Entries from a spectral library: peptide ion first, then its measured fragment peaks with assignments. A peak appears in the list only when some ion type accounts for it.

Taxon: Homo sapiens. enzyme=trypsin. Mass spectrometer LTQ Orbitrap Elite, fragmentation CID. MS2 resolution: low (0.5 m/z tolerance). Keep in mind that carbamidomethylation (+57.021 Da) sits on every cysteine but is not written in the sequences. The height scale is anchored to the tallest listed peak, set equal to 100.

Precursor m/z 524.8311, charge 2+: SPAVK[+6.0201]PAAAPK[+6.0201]
238.09 9 b3-H2O
250.23 6 y2
256.07 10 b3
355.29 10 b4
481.37 9 y10^2
489.37 5 b5
515.62 100 precursor-H2O^2
560.35 16 y6
561.32 5 y6 13C
694.54 16 y7
793.63 13 y8
799.66 10 b9
864.65 7 y9
Probability: 0.99

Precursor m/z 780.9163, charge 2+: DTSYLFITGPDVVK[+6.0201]
449.17 5 b4-H2O
562.25 7 b5-H2O
563.39 17 y5
564.29 5 y5 13C
580.23 10 b5
581.20 4 b5 13C
620.36 100 y6
621.36 17 y6 13C
709.36 8 b6-H2O
721.47 45 y7
722.44 12 y7 13C
727.35 15 b6
728.49 4 b6 13C
822.51 9 b7-H2O
834.57 30 y8
835.53 11 y8 13C
840.43 18 b7
841.44 6 b7 13C
923.54 25 b8-H2O
924.50 9 b8-H2O 13C
941.53 42 b8
942.54 20 b8 13C
980.55 11 b9-H2O
981.67 47 y9
982.63 16 y9 13C
998.56 8 b9
1094.79 12 y10
1309.74 7 b12
1408.70 4 b13
Probability: 0.99

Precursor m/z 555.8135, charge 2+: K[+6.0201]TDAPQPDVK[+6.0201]
252.23 37 y2
404.33 22 b4-H2O
464.35 19 y4
489.04 46 y9^2
547.08 100 precursor-H2O^2
689.54 16 y6
859.49 62 b8
Probability: 0.99

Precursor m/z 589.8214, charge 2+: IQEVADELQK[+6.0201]
242.06 26 b2
371.07 17 b3
523.27 12 y4
524.37 22 y9-H2O^2 or b5-NH3
533.24 17 y9^2
541.21 8 b5
580.46 79 precursor-H2O^2
638.35 18 y5
709.37 37 y6
710.49 11 y6 13C
808.46 36 y7
809.48 15 y7 13C
937.49 100 y8
938.50 31 y8 13C
1026.43 9 b9
Probability: 0.99